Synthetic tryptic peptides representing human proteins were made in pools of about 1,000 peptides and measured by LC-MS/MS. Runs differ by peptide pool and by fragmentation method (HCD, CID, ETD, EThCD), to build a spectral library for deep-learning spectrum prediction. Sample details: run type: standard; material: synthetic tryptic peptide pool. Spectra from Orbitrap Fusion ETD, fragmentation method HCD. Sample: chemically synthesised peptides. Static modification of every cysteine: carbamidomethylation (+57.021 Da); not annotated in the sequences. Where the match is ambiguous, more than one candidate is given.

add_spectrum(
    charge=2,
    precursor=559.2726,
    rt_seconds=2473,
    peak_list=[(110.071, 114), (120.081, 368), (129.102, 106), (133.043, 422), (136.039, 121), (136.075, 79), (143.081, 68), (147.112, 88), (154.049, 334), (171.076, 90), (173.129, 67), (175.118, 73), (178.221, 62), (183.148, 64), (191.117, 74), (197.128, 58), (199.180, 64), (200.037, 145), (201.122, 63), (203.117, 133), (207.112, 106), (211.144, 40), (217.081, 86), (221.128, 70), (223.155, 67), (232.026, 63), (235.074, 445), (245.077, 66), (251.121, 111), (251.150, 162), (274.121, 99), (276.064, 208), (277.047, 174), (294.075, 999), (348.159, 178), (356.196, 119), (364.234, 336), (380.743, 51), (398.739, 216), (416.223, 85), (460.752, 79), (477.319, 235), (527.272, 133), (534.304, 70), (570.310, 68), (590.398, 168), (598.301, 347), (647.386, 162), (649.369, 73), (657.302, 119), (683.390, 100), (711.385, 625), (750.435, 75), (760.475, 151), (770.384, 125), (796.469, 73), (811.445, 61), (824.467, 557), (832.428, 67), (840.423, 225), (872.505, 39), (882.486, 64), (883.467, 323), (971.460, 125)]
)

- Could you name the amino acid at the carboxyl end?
  Residue: aspartate (D).

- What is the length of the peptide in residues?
  9 residues in total.

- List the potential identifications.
  SM[Oxidation]ILHLLCD, secure, 99%

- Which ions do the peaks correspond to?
  294.075 = y2+; 657.302 = y5+; 770.384 = y6+; 883.467 = y7+; 235.074 = b2+; 348.159 = b3+; 598.301 = b5+; 711.385 = b6+; 356.196 = b6++; 824.467 = b7+; 276.064 = y2-H2O+; 171.076 = b2-CH4SO+; 534.304 = b5-CH4SO+; 647.386 = b6-CH4SO+; 760.475 = b7-CH4SO+; 570.310 = a5+; 683.390 = a6+; 796.469 = a7+; 527.272 = p-CH4SO++; 223.155 = int(LH-CO); 251.150 = int(LH); 274.121 = int(LC); 364.234 = int(ILH); 477.319 = int(ILHL); 110.071 = imm H; 133.043 = imm C(cam)